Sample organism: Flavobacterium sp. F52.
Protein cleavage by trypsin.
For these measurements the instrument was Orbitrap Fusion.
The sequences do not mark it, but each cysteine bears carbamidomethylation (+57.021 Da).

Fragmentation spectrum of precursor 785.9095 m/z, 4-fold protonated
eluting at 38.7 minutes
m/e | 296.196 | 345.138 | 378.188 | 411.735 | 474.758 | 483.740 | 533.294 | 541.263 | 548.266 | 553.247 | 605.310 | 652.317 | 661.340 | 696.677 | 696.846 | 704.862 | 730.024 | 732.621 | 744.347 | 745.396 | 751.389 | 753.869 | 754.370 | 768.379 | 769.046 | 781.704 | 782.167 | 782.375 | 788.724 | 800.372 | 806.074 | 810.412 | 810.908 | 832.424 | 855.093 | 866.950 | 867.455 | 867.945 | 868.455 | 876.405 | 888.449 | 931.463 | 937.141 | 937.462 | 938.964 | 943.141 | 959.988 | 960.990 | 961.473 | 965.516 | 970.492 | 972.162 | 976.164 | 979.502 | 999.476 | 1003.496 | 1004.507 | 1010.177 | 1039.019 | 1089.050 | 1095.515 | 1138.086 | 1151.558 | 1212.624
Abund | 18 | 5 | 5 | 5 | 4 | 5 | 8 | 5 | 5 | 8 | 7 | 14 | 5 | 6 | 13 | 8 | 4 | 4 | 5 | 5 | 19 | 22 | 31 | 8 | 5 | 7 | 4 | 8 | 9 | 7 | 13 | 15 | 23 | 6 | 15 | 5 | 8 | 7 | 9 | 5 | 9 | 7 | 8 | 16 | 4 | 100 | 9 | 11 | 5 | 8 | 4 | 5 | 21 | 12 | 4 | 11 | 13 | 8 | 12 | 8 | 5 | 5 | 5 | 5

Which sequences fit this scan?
{"LTVPGNHFVVASGELINGQEVFSADHFKK": 0.99}

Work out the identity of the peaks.
b3-H2O 296.196 | internal ASGE 345.138 | internal PGNHF 553.247 | internal PGNHFV 652.317 | y12^2 696.846 | b14^2 704.862 | y6 745.396 | y13^2 753.869 | y13^2 isotope 754.370 | y14^2 810.412 | y14^2 isotope 810.908 | y7 832.424 | y15^2 866.950 | y15^2 isotope 867.455 | y26^3 943.141 | y17^2 959.988 | b9 965.516 | y27^3 976.164 | y8 979.502 | y18^2 1003.496 | y19^2 1039.019 | y21^2 1138.086

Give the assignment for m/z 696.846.
It is y12^2 at m/z 696.846: the last 12 residues (GQEVFSADHFKK), charge 2+.